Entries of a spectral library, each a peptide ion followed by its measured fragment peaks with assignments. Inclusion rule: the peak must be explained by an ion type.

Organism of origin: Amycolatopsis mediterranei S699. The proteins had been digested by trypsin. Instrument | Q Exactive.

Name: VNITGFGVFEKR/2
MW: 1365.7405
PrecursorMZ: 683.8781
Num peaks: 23
120.081 4 immonium F
175.119 17 y1
186.124 12 a2
187.144 4 int IT-28
197.091 6 b2-17
200.139 5 int NI-28
214.118 100 b2
215.140 5 int IT
228.133 4 int NI
303.213 15 y2
327.203 11 b3
411.223 5 b4-17
470.258 4 y8(2+)
520.782 12 y9(2+)
577.315 4 y10(2+)
579.324 5 y4
634.335 4 y11(2+)
634.839 4 y11(2+)+i
735.413 27 y6
882.474 17 y7
939.502 55 y8
1040.548 63 y9
1153.626 16 y10
How sure: 99%

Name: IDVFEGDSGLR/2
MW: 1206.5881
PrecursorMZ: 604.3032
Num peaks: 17
84.045 10 immonium E-18
86.097 100 immonium L/I
102.055 4 immonium E
120.081 19 immonium F
175.119 20 y1
201.123 16 a2
219.149 15 int VF-28
229.118 60 b2
247.144 8 int VF
277.117 10 int FE
328.186 21 b3
432.256 44 y4
715.335 7 y7-18
733.346 71 y7
880.414 87 y8
979.482 32 y9
1094.511 31 y10
How sure: 99%

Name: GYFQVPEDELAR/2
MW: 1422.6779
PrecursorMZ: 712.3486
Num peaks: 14
101.071 2 immonium Q
120.081 29 immonium F
136.075 10 immonium Y
175.119 3 y1
193.097 4 a2
221.091 7 b2
276.134 24 int FQ
368.160 7 b3
488.282 3 y4
496.215 3 b4
603.307 2 y5
829.403 100 y7
928.471 16 y8
1056.535 3 y9
How sure: 99%